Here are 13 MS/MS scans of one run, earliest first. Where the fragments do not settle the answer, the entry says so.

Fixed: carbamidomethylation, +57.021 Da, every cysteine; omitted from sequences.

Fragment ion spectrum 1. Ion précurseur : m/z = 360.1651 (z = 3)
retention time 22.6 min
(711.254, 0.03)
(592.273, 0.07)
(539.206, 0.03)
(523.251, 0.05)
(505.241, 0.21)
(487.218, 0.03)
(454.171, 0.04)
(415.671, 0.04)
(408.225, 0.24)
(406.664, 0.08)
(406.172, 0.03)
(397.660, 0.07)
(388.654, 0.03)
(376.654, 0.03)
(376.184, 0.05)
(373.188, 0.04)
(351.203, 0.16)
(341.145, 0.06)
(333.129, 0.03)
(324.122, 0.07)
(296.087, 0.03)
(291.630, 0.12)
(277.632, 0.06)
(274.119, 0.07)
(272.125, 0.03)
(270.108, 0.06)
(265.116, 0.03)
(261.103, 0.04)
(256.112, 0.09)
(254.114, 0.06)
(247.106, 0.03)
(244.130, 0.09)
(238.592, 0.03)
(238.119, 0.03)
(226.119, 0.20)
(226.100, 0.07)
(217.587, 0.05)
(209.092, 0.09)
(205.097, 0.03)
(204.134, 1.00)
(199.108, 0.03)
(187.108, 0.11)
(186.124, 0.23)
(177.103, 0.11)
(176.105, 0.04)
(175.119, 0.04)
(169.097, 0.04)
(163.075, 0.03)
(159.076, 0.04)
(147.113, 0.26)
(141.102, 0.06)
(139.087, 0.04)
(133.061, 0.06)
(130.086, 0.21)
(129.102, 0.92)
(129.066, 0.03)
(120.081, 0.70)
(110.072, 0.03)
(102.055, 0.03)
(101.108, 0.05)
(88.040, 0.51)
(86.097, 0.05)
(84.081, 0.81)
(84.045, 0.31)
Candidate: none found
Neutral mass: 1077.473 Da

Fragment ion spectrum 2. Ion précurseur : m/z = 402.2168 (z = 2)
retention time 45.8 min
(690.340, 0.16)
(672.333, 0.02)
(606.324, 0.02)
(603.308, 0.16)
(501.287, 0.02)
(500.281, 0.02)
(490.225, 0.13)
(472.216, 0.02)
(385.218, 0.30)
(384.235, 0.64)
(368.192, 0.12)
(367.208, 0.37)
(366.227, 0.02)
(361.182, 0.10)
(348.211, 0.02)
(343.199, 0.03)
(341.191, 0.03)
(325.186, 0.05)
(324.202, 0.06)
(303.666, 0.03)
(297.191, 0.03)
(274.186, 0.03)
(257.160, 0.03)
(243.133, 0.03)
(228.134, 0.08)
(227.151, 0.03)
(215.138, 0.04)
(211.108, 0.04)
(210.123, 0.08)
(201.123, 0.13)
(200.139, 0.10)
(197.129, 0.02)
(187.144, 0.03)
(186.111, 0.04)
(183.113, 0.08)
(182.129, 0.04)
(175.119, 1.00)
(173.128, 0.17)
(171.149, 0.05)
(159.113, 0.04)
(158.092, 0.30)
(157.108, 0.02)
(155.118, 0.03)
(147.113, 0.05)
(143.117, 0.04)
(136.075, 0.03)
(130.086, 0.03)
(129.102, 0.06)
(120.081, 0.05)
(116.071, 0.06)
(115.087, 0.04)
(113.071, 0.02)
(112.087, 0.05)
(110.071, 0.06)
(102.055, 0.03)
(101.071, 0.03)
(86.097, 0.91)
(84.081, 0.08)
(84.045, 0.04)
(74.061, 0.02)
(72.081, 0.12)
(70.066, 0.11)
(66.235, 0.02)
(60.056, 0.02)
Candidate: LSLEADR - 0.85 or anything else - 0.15
Error: +0.7 ppm
Backbone bonds with an ion: 5 of 6
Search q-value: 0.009
Neutral mass: 802.419 Da
Order taken from the database: A5-D6
Labelled peaks:
175.119,y1
86.097,L/I immonium
158.092,y1-NH3
173.128,a2
690.340,y6
603.308,y5
201.123,b2
490.225,y4
361.182,y3
183.113,b2-H2O
112.087,R-NH3 immonium
215.138,int. LE-CO
84.045,E-H2O immonium
243.133,int. LE
102.055,E immonium
672.333,y6-H2O
472.216,y4-H2O
157.108,y1-H2O

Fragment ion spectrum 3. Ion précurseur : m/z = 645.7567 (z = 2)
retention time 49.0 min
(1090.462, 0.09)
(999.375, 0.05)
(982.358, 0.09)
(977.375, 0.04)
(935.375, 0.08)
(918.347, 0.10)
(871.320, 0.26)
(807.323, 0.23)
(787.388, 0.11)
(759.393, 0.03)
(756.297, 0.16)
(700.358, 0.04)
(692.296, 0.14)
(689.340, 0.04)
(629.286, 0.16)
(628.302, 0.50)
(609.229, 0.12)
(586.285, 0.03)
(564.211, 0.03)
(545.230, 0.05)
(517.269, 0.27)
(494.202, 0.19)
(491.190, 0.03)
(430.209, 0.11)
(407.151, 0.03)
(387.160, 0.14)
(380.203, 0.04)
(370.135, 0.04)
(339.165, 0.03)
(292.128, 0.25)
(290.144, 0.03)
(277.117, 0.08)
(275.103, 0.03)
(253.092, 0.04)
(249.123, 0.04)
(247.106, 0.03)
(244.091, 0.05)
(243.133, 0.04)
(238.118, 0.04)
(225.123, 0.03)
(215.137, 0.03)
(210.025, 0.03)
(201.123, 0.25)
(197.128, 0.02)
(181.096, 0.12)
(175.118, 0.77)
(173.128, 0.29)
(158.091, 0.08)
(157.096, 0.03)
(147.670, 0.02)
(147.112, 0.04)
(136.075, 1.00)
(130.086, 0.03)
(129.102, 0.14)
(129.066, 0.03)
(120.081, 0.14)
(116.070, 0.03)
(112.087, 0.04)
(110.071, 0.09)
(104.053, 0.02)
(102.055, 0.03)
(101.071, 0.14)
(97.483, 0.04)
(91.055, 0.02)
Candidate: no peptide assigned
Neutral mass: 1289.499 Da

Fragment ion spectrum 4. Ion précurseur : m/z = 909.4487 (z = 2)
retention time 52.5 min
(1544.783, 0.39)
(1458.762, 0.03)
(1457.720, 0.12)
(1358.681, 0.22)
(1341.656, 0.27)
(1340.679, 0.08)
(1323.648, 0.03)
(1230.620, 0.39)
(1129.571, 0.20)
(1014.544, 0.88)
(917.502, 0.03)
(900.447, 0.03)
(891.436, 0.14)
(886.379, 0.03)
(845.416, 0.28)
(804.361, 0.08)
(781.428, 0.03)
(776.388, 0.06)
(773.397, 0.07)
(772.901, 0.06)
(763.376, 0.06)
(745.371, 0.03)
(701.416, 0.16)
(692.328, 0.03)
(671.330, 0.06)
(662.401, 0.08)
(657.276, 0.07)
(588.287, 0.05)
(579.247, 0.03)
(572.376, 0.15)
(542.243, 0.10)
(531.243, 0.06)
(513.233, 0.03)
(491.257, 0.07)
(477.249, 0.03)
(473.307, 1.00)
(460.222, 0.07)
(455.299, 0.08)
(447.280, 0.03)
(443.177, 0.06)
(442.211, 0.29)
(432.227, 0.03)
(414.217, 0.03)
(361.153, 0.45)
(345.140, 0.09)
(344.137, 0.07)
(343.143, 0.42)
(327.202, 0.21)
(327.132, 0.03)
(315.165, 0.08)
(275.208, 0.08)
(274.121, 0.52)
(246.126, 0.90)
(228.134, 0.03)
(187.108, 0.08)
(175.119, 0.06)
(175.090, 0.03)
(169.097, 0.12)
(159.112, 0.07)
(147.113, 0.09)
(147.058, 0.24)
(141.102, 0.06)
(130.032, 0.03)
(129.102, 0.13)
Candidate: none found
Neutral mass: 1816.883 Da

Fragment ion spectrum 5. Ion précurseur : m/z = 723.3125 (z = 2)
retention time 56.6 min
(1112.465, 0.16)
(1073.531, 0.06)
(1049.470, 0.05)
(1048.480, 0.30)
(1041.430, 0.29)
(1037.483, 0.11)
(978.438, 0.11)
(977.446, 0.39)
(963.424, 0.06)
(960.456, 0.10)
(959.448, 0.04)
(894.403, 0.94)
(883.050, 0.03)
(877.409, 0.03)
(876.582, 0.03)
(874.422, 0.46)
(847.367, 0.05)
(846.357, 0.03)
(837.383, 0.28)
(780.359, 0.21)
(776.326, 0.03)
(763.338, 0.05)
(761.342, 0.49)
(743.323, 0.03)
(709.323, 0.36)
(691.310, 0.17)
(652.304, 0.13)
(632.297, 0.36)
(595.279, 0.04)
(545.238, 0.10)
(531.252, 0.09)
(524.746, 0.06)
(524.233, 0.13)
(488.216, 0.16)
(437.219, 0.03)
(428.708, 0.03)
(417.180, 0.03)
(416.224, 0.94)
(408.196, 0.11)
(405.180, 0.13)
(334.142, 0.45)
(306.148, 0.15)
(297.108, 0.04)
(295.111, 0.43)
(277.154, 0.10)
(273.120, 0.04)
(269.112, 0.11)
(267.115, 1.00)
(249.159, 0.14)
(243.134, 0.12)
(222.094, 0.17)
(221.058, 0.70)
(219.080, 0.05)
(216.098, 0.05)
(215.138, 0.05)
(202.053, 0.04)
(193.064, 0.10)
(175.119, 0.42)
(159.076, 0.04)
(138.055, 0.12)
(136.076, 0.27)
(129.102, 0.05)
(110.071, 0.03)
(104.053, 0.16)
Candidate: unknown
Neutral mass: 1444.610 Da

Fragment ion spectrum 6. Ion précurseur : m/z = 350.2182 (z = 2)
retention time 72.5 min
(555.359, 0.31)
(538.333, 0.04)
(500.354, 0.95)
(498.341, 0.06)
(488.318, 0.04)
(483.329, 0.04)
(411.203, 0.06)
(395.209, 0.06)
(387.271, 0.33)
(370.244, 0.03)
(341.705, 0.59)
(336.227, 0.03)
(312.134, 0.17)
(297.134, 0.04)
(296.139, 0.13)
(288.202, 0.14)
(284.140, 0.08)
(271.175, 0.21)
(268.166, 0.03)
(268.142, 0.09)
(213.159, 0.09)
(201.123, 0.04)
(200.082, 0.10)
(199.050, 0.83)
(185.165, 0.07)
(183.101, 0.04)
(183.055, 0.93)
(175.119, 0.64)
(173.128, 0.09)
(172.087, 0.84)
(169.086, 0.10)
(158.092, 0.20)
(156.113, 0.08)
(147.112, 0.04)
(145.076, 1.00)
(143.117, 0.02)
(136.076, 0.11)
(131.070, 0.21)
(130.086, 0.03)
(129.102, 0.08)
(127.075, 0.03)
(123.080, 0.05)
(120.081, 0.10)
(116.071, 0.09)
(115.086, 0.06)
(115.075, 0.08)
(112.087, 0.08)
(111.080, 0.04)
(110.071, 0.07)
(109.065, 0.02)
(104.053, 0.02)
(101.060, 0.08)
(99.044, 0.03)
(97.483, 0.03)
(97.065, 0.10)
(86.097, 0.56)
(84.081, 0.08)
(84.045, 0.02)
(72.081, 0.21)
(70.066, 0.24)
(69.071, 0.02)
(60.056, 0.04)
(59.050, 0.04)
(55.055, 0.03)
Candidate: unidentified
Neutral mass: 698.422 Da

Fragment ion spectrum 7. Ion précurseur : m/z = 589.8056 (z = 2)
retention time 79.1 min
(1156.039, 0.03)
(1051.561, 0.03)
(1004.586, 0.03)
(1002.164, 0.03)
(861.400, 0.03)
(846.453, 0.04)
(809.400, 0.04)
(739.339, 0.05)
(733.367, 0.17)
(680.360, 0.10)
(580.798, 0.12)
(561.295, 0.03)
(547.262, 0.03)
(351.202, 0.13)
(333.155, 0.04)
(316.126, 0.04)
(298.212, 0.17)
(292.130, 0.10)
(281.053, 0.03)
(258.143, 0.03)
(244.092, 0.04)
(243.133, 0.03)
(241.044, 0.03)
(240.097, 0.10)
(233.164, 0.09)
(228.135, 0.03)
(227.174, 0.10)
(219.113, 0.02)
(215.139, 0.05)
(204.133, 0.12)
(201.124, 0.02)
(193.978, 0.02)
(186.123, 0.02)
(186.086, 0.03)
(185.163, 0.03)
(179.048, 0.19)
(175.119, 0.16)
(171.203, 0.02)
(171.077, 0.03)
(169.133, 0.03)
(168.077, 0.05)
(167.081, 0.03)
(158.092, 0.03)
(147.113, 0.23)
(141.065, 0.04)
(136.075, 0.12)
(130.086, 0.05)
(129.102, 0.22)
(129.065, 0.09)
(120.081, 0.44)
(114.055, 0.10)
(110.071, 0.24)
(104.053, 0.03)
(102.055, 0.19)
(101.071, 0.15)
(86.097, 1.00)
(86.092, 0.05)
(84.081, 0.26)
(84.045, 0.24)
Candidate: QGFLNEETLK - 0.75 or anything else - 0.25
Neutral mass: 1177.597 Da
Labelled peaks:
86.097,L/I immonium
120.081,F immonium
84.081,K-NH3 immonium
84.045,E-H2O immonium
147.113,y1
129.102,y1-H2O
102.055,E immonium
733.367,y6
101.071,a1
580.798,parent-H2O++
130.086,y1-NH3
168.077,b2-H2O
846.453,y7
333.155,b3
316.126,b3-NH3
158.092,a2
186.086,b2

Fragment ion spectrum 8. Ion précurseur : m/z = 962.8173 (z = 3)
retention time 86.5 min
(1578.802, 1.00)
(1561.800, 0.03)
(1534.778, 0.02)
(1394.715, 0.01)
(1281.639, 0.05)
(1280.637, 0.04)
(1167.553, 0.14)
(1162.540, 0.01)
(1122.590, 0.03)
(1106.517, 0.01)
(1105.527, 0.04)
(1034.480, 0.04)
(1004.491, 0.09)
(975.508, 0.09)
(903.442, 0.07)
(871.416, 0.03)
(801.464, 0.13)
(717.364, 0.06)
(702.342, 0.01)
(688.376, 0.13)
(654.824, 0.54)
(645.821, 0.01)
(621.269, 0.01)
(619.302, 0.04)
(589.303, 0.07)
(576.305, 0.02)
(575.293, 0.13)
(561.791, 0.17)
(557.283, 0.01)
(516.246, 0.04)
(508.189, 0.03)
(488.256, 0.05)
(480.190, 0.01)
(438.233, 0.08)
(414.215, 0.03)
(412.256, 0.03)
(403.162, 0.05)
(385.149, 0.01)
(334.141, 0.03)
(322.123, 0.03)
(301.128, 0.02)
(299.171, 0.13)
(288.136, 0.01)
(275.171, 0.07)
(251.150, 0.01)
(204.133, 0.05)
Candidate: unassigned
Neutral mass: 2885.430 Da

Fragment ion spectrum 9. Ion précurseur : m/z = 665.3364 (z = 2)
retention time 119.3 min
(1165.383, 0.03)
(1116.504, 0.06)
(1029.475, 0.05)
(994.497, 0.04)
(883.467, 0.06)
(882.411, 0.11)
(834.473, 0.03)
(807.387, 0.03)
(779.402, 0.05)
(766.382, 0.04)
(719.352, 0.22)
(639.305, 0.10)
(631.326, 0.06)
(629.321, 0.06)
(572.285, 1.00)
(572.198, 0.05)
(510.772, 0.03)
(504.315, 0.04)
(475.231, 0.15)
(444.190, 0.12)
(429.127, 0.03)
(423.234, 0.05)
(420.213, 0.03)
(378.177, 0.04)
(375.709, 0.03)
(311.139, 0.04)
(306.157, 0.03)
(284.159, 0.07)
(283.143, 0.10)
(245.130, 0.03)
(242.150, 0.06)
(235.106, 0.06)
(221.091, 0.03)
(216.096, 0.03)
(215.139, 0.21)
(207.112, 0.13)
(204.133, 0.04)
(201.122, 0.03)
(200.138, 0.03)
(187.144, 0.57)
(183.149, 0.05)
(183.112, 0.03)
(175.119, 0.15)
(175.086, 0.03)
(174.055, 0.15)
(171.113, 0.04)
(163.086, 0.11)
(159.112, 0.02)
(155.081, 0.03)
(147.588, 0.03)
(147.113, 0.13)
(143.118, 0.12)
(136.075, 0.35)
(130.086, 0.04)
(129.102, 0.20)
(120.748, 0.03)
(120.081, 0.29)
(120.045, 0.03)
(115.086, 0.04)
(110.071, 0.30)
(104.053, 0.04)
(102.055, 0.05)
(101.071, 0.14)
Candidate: unassigned
Neutral mass: 1328.658 Da

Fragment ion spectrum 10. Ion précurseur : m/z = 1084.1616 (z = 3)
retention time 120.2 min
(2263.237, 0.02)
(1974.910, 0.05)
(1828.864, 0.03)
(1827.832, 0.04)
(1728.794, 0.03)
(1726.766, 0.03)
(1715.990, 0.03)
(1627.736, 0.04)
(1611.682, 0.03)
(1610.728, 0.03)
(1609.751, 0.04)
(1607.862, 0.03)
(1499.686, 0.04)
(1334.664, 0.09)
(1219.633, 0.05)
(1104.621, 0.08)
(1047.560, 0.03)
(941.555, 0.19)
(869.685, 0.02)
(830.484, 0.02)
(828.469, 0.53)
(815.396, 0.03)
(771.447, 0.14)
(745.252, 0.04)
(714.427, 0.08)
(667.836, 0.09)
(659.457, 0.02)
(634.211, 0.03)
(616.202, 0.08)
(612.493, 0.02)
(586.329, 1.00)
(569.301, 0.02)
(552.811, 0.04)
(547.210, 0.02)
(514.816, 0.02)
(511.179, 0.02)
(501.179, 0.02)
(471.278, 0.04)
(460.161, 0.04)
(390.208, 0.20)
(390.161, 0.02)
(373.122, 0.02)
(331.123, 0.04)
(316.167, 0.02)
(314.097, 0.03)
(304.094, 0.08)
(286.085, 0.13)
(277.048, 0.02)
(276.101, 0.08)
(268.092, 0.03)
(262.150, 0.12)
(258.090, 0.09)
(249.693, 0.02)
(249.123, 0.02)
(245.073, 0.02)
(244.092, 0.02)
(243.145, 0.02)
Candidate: unidentified
Neutral mass: 3249.463 Da

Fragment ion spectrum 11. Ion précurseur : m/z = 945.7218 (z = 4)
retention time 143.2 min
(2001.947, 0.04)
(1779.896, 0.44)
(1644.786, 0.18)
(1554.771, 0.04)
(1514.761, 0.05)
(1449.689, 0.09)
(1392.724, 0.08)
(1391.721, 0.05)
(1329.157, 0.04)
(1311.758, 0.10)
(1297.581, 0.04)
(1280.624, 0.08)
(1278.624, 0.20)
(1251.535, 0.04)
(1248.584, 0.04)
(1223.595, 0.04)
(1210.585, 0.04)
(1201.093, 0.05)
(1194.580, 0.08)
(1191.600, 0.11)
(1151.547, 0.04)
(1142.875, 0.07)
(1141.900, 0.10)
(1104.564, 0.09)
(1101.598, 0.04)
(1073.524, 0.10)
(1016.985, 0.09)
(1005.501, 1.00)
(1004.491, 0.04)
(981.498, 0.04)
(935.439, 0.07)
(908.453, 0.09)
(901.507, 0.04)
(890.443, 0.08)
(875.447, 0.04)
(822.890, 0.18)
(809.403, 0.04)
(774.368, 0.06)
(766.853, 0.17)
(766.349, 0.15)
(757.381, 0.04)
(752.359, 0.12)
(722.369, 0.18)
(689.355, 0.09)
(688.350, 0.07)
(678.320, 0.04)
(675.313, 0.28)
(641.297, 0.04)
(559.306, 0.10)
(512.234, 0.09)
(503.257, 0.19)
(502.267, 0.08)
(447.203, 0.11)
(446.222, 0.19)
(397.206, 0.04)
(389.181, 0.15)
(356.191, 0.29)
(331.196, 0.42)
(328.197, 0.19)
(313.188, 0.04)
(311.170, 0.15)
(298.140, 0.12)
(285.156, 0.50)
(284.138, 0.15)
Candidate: none found
Neutral mass: 3778.858 Da

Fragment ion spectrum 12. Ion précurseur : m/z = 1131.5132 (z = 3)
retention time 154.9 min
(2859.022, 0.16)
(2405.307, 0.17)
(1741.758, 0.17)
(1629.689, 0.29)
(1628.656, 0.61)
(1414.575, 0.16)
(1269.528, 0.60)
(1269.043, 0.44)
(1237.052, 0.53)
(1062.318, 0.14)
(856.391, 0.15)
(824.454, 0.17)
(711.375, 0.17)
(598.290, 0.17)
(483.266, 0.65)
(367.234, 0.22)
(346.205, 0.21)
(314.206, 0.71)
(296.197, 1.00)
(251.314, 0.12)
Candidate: unidentified
Neutral mass: 3391.518 Da

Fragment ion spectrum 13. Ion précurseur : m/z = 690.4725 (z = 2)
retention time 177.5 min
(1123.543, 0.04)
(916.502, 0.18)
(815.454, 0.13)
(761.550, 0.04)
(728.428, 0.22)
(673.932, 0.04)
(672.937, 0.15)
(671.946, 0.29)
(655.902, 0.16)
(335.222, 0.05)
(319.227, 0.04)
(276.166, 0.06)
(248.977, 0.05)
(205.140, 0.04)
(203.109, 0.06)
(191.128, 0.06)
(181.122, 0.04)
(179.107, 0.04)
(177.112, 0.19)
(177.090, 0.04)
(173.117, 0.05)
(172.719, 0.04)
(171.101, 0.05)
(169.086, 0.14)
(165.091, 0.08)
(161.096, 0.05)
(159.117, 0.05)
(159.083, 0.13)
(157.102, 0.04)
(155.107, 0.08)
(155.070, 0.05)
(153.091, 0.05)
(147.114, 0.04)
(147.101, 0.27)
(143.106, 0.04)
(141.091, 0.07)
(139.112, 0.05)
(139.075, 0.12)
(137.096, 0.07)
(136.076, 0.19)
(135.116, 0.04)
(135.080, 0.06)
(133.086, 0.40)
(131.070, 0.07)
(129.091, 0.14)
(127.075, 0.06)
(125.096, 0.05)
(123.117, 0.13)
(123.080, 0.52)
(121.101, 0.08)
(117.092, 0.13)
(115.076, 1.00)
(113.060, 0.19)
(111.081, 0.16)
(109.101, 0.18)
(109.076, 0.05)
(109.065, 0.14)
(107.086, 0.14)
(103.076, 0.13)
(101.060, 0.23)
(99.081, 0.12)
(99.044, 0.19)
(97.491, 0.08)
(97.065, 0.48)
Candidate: unknown
Neutral mass: 1378.930 Da

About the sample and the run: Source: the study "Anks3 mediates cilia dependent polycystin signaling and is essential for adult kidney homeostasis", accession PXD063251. Sample: Mus musculus. Conditions of this sample: strain: Pkd1 flox/flox; Pax8rtTA; TetOCre; material: primary kidney cell culture; extract: anti-Anks3 immunoprecipitate, 75 kDa gel band. Digestion enzyme: trypsin. Run on Q Exactive Plus.